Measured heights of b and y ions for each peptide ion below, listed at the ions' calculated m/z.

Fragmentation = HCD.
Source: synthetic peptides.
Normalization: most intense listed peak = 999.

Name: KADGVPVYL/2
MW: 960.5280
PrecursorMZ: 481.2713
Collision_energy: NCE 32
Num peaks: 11
132.1019 373 y1
200.1394 14 b2
284.6581 91 b6 2+
295.1652 554 y2
315.1663 82 b3
372.1878 24 b4
471.2562 703 b5
491.2864 45 y4
568.3090 128 b6
667.3774 999 b7
830.4407 166 b8

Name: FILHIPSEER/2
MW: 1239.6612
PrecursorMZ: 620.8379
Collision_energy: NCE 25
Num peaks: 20
175.1190 41 y1
261.1598 176 b2
304.1616 108 y2
365.6901 2 y6 2+
374.2438 32 b3
433.2041 2 y3
434.2196 311 y7 2+
490.7616 440 y8 2+
511.3027 270 b4
520.2361 12 y4
547.3036 50 y9 2+
617.2889 999 y5
624.3868 385 b5
721.4396 3 b6
730.3730 299 y6
867.4319 205 y7
937.5142 34 b8
980.5160 115 y8
1066.5568 11 b9
1093.6000 2 y9

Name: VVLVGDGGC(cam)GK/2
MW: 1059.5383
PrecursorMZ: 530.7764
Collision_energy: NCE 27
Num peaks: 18
147.1128 5 y1
199.1441 690 b2
204.1343 13 y2
312.2282 447 b3
364.1649 16 y3
375.1660 20 y8 2+
411.2966 59 b4
421.1864 15 y4
431.7080 139 y9 2+
468.3181 8 b5
478.2079 130 y5
481.2422 19 y10 2+
583.3450 3 b6
593.2348 89 y6
650.2562 999 y7
749.3246 600 y8
862.4088 851 y9
961.4772 42 y10

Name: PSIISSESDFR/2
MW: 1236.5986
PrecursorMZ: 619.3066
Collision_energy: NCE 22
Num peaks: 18
175.1190 72 y1
185.0921 310 b2
298.1761 565 b3
322.1874 568 y2
411.2602 435 b4
498.2922 148 b5
524.2463 115 y4
527.2642 120 y9 2+
570.7802 43 y10 2+
653.2889 130 y5
714.3668 86 b7
740.3210 329 y6
801.3989 50 b8
827.3530 999 y7
916.4258 302 b9
940.4371 536 y8
1053.5211 300 y9
1140.5531 140 y10

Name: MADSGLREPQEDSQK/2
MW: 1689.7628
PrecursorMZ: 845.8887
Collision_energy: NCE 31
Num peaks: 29
147.1128 268 y1
203.0849 113 b2
275.1714 93 y2
318.1118 87 b3
362.2034 530 y3
405.1439 31 b4
477.2303 209 y4
575.2494 27 b6
606.2729 77 y5
607.7772 29 b11 2+
643.8204 63 y11 2+
665.2906 61 b12 2+
687.3364 999 y12 2+
708.8066 78 b13 2+
731.3505 173 b7
744.8499 132 y13 2+
772.8359 34 b14 2+
780.3685 107 y14 2+
831.3843 343 y7
860.3931 388 b8
957.4459 59 b9
960.4269 62 y8
1085.5044 207 b10
1116.5280 70 y9
1214.5470 265 b11
1329.5740 626 b12
1416.6060 191 b13
1488.6925 26 y13
1544.6646 164 b14

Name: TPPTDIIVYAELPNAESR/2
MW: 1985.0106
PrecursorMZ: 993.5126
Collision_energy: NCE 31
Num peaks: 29
175.1190 45 y1
199.1077 288 b2
262.1510 146 y2
296.1605 157 b3
391.1936 34 y3
397.2082 44 b4
462.2307 31 y4
512.2351 185 b5
576.2736 28 y5
625.3192 266 b6
673.3264 555 y6
738.4033 188 b7
786.4105 369 y7
837.4716 121 b8
894.4623 9 y16 2+
915.4531 302 y8
942.9887 837 y17 2+
986.4902 546 y9
1000.5350 38 b9
1071.5721 23 b10
1149.5535 999 y10
1200.6146 29 b11
1248.6219 917 y11
1313.6987 11 b12
1361.7059 707 y12
1474.7900 237 y13
1589.8170 122 y14
1690.8646 98 y15
1787.9174 570 y16

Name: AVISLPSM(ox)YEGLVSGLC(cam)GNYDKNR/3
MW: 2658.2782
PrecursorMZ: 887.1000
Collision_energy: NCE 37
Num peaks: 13
171.1128 866 b2
175.1190 778 y1
284.1969 339 b3
371.2289 294 b4
417.2568 628 y3
691.8277 187 y12 2+
809.3900 188 y6
866.4115 293 y7
1026.4421 398 y8
1196.5477 343 y10
1283.5797 999 y11
1382.6481 453 y12
1552.7537 276 y14

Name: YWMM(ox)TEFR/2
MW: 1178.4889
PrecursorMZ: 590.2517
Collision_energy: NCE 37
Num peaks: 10
175.1190 280 y1
322.1874 609 y2
350.1499 588 b2
415.6804 23 y6 2+
451.2299 161 y3
481.1904 27 b3
552.2776 472 y4
699.3130 476 y5
830.3535 999 y6
1016.4329 111 y7

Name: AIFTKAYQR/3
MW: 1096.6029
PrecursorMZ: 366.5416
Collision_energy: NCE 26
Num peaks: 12
175.1190 34 y1
185.1284 96 b2
303.1775 25 y2
333.1901 261 y5 2+
383.7140 276 y6 2+
457.2481 999 y7 2+
466.2408 150 y3
513.7902 67 y8 2+
537.2780 459 y4
665.3729 296 y5
766.4206 97 y6
913.4890 4 y7

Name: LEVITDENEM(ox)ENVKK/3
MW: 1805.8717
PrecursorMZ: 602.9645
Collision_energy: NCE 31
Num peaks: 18
147.1128 195 y1
243.1339 999 b2
275.2078 111 y2
342.2024 216 b3
488.3191 34 y4
568.7662 75 y9 2+
617.3617 59 y5
626.2797 160 y10 2+
676.8035 734 y11 2+
733.3456 524 y12 2+
764.3971 91 y6
782.8798 674 y13 2+
847.4011 201 y14 2+
893.4397 76 y7
1007.4826 88 y8
1136.5253 51 y9
1251.5521 109 y10
1352.5999 161 y11

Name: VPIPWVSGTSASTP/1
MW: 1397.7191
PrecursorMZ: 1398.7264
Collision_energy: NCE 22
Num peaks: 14
593.3446 89 b5
692.4130 250 b6
707.3206 37 y8
779.4450 109 b7
806.3890 52 y9
836.4665 55 b8
937.5142 151 b9
1024.5463 116 b10
1089.5211 666 y11
1095.5834 332 b11
1182.6154 222 b12
1202.6052 58 y12
1283.6631 999 b13
1299.6580 26 y13

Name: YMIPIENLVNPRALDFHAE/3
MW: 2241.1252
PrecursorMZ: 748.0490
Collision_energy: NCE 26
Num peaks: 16
148.0604 8 y1
295.1111 593 b2
356.1565 33 y3
408.1952 70 b3
503.2249 90 y4
585.2885 24 y10 2+
748.3862 238 y13 2+
812.9075 119 y14 2+
869.4496 62 y15 2+
870.4611 28 b15 2+
917.9760 999 y16 2+
974.5016 122 b8
974.5180 122 y17 2+
1055.5269 59 y9
1169.5698 30 y10
1268.6382 23 y11

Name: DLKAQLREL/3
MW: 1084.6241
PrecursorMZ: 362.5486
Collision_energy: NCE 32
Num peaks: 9
132.1019 608 y1
229.1183 80 b2
417.2456 689 y3
428.2504 100 b4
429.2638 301 y7 2+
485.8058 109 y8 2+
530.3297 583 y4
658.3882 361 y5
729.4254 999 y6

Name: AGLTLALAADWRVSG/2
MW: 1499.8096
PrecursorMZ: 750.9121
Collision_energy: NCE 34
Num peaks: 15
163.0713 18 y2
242.1499 141 b3
343.1976 234 b4
418.2408 101 y4
456.2816 104 b5
527.3188 129 b6
604.3202 999 y5
640.4028 31 b7
719.3471 161 y6
790.3842 366 y7
861.4213 646 y8
974.5054 587 y9
1045.5425 686 y10
1158.6266 237 y11
1259.6743 90 y12